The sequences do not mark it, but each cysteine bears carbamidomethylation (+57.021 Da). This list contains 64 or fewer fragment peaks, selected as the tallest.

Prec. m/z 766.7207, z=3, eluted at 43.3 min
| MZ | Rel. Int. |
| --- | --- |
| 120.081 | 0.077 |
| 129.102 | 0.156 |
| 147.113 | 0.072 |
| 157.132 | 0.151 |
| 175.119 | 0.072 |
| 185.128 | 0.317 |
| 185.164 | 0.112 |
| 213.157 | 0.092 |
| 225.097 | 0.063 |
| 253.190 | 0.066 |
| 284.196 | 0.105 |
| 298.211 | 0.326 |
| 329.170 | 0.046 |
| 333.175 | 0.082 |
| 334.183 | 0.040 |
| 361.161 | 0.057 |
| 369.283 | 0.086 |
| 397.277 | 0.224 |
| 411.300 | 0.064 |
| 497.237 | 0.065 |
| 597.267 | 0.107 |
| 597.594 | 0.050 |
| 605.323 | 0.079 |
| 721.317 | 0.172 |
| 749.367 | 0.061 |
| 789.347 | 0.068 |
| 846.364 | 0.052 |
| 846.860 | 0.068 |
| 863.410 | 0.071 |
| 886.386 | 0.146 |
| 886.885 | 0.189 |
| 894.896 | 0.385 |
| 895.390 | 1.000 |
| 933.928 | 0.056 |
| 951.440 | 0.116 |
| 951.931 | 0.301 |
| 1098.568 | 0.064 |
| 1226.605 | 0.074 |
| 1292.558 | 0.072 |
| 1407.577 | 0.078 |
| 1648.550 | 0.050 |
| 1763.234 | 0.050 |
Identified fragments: y1 +K (147.113), y3 +GE (333.175), y6 +SGK (605.323), y8 +EE (863.410), y12 (1292.558), y13 +D (1407.577), y15^2 +GI (789.347), y16^2 +N (846.364), y17^2 +P (894.896), y18^2 +L (951.440), b2 +LA (185.128), b3 +L (298.211), b4 +V (397.277), y1-18 (129.102), y17-17^2 (886.386), a2 (157.132), a4 (369.283), ALV internal (284.196), PNGID internal (497.237), y16^2 isotope (846.860), y17-17^2 isotope (886.885)
Peptide: LALVLPNGIDGENEEESGKGEK
Probability correct: 0.99
Modifications: none
Elemental formula: C97H160N26O38
Theoretical neutral mass: 2297.1387 Da
Share of listed intensity explained: 52%
Cleavages seen: 12 of 21
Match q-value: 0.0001
From protein: G-patch domain and KOW motifs-containing protein homolog 1 (gkow-1, Q21924)
Taxon: Caenorhabditis elegans
Observed mass: 2297.140 Da
Order not shown by the fragments: L1-A2, G8-I9, G11-E14, S17-K19, G20-E21

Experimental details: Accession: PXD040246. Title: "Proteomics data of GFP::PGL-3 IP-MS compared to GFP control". Derived from Caenorhabditis elegans. Recorded for this sample: material: embryos; treatment: heat stress (26 °C); extract: GFP-Trap immunoprecipitation. Protein cleavage by trypsin. Run on Orbitrap Exploris 480, fragmented with HCD.